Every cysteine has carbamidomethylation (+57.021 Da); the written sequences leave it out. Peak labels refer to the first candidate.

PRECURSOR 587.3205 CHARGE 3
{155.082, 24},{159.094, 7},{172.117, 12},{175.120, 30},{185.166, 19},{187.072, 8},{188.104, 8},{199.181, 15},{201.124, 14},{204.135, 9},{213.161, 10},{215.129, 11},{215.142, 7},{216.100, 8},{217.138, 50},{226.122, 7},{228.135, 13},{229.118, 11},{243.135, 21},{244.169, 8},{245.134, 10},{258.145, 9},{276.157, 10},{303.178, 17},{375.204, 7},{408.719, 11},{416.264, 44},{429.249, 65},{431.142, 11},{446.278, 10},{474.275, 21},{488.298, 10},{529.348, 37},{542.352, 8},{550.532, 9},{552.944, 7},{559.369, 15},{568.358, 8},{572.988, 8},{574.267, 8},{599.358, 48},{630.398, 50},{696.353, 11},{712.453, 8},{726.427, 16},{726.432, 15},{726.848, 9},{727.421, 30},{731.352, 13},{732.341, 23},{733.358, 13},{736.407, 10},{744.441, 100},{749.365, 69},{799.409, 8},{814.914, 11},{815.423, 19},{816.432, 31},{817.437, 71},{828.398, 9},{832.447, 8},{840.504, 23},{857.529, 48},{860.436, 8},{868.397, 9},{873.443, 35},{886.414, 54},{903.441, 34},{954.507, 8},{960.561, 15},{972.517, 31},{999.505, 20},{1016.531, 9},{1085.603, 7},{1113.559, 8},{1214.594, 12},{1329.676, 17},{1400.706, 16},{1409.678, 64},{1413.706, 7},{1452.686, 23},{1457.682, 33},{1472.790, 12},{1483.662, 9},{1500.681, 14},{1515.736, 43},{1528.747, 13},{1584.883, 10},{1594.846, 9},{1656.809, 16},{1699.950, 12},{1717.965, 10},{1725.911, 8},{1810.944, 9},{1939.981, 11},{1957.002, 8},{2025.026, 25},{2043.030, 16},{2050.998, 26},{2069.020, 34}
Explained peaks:
175.120,y1
303.178,y2
416.264,y3
529.348,y4
630.398,y5
744.441,y6
857.529,y7
816.432,y14²⁺
574.267,b5
732.341,b7
903.441,b8
1016.531,b9
726.427,y6-H2O
727.421,y6-NH3
840.504,y7-NH3
886.414,b8-NH3
999.505,b9-NH3
1214.594,b11-NH3
Suggested sequence: KQMADTGK(carb)LNTLLQR (confidence 90%)
Modified residues: carbamylation on K8
Calculated monoisotopic mass: 1758.9411 Da
Backbone bonds with an ion: 10 of 14
From protein: Heterogeneous nuclear ribonucleoprotein U (HNRNPU, Q00839)
Precursor neutral mass: 1758.940 Da
Order taken from the database: Q2-D5, T6-G7

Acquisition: The sample material stems from Homo sapiens. The sample was digested using trypsin. The data come from Orbitrap Exploris 480. Charge deconvolution was applied to those fragments whose charge was readable.